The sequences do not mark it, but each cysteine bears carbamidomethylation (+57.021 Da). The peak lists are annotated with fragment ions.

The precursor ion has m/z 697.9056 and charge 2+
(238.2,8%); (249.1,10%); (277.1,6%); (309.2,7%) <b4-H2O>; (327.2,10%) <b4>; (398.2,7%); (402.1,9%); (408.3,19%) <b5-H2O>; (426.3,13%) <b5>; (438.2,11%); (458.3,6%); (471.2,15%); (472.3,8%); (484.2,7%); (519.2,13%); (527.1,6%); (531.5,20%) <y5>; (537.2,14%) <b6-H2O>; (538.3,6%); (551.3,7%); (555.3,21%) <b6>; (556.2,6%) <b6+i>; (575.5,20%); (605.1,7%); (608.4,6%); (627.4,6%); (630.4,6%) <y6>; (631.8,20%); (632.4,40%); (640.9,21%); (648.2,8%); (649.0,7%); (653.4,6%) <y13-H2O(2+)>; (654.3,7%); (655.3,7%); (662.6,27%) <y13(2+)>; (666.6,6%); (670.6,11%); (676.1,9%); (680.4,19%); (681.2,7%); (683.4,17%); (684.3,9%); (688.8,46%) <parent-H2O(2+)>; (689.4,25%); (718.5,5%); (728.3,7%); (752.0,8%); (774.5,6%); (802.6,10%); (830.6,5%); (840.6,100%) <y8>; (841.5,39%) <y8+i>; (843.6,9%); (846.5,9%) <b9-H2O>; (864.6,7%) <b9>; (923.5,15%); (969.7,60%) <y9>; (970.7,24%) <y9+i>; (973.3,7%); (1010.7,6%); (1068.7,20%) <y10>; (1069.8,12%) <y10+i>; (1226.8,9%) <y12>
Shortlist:
* APGTVEPLVATLAR 99%
Mods: none | Mass error: +2.7 ppm | Share of listed intensity explained: 51% | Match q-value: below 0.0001 | Order taken from the database: G3-T4, P7-L8, A10-R14

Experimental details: The sample originates from Cutibacterium granulosum DSM 20700. Protein cleavage by trypsin. Fragmentation: CID; instrument: Orbitrap Fusion Lumos. Low-resolution MS/MS; allow 0.5 m/z on fragment masses.